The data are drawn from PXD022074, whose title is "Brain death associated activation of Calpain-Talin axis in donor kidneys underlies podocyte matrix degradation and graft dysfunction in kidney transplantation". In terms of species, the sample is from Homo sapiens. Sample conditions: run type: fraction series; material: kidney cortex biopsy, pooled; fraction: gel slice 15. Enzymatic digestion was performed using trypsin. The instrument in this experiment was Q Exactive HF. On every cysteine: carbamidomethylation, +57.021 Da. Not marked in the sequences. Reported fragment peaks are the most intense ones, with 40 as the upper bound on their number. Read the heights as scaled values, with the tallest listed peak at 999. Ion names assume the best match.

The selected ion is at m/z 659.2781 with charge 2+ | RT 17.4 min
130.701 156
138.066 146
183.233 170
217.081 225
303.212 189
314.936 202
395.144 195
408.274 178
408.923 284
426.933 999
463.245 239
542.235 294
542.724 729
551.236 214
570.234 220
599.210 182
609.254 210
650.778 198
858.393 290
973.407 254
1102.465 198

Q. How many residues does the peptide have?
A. A total of 10 residues.

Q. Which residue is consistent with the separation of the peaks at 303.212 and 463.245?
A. The distance between the peaks is 160.033, which fits the residue mass of cysteine (C) with carbamidomethylation, 160.031.

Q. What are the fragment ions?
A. y2+ 303.21, y3+ 463.25, y6+ 858.39, y7+ 973.41, y8++ 551.24, b2+ 217.08, y8-H2O++ 542.24, y8-NH3++ 542.72

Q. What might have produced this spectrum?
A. TDQDEEHCRK (confidence 99%)

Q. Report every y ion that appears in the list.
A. y2, y3, y6, y7 and y8.

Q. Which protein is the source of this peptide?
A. Proteasomal ubiquitin receptor ADRM1 (ADRM1, Q16186), residues 114 to 123.

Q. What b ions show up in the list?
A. b2.